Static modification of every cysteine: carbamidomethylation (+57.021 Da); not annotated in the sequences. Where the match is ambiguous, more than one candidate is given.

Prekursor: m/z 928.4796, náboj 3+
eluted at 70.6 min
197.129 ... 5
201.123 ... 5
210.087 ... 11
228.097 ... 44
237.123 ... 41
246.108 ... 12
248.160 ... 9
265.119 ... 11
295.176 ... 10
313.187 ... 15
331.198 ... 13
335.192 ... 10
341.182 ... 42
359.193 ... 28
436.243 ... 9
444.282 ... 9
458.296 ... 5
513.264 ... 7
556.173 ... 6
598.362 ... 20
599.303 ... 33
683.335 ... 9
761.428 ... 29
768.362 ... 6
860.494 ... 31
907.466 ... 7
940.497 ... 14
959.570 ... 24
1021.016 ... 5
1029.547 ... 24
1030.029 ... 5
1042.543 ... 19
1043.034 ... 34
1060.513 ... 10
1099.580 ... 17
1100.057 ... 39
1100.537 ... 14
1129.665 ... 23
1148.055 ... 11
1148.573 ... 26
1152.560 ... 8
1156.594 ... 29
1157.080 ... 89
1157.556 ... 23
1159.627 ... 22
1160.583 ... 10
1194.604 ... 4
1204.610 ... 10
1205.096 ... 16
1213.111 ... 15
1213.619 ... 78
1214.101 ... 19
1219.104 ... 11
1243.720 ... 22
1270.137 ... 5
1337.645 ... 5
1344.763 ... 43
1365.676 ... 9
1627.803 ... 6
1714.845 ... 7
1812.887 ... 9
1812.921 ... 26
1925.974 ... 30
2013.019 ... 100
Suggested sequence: GSTIINNASINAYVGRPDLLDYTSTK
Conf.: 0.99
Other possibilities: none
Modifications: none | Elemental formula: C121H195N33O42 | Calculated monoisotopic mass: 2782.4137 Da | Matched intensity: 39% | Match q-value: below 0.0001 | From protein: Oxidoreductase (SMACR_08481, A0A8S8ZJW1) | Organism: Sordaria macrospora | Observed mass: 2782.417 Da | Order not fixed by the main ion series: G1-T3, I5-N6, N11-A12, Y13-V14, G15-R16, P17-D18, L19-D21, T25-K26
Fragment ions:
197.129 ... 5 = ?
201.123 ... 5 = ?
210.087 ... 11 = ?
228.097 ... 44 = b3-H2O+
237.123 ... 41 = ?
246.108 ... 12 = b3+
248.160 ... 9 = y2+
265.119 ... 11 = ?
295.176 ... 10 = ?
313.187 ... 15 = ?
331.198 ... 13 = a4+
335.192 ... 10 = y3+
341.182 ... 42 = b4-H2O+
359.193 ... 28 = b4+
436.243 ... 9 = y4+
444.282 ... 9 = ?
458.296 ... 5 = ?
513.264 ... 7 = ?
556.173 ... 6 = ?
598.362 ... 20 = ?
599.303 ... 33 = y5+
683.335 ... 9 = b7-NH3+
761.428 ... 29 = ?
768.362 ... 6 = ?
860.494 ... 31 = ?
907.466 ... 7 = ?
940.497 ... 14 = y8+
959.570 ... 24 = ?
1021.016 ... 5 = ?
1029.547 ... 24 = ?
1030.029 ... 5 = ?
1042.543 ... 19 = y19++
1043.034 ... 34 = ?
1060.513 ... 10 = ?
1099.580 ... 17 = y20++
1100.057 ... 39 = ?
1100.537 ... 14 = ?
1129.665 ... 23 = ?
1148.055 ... 11 = y21-NH3++
1148.573 ... 26 = ?
1152.560 ... 8 = y10+
1156.594 ... 29 = b12+
1157.080 ... 89 = ?
1157.556 ... 23 = ?
1159.627 ... 22 = ?
1160.583 ... 10 = ?
1194.604 ... 4 = ?
1204.610 ... 10 = y22-NH3++
1205.096 ... 16 = ?
1213.111 ... 15 = y22++
1213.619 ... 78 = ?
1214.101 ... 19 = ?
1219.104 ... 11 = ?
1243.720 ... 22 = ?
1270.137 ... 5 = ?
1337.645 ... 5 = ?
1344.763 ... 43 = ?
1365.676 ... 9 = y12+
1627.803 ... 6 = y14+
1714.845 ... 7 = ?
1812.887 ... 9 = ?
1812.921 ... 26 = y16+
1925.974 ... 30 = y17+
2013.019 ... 100 = y18+

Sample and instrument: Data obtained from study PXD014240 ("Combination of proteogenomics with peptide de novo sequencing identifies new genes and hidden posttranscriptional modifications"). The sample was sourced from Sordaria macrospora. Conditions of this sample: strain: R19027 (wild type); genotype: wild type; genome: PRJNA391581; material: mycelium; time: 7 days; medium: BMM liquid medium; method: trypsin digestion, pH 8. Enzyme: trypsin.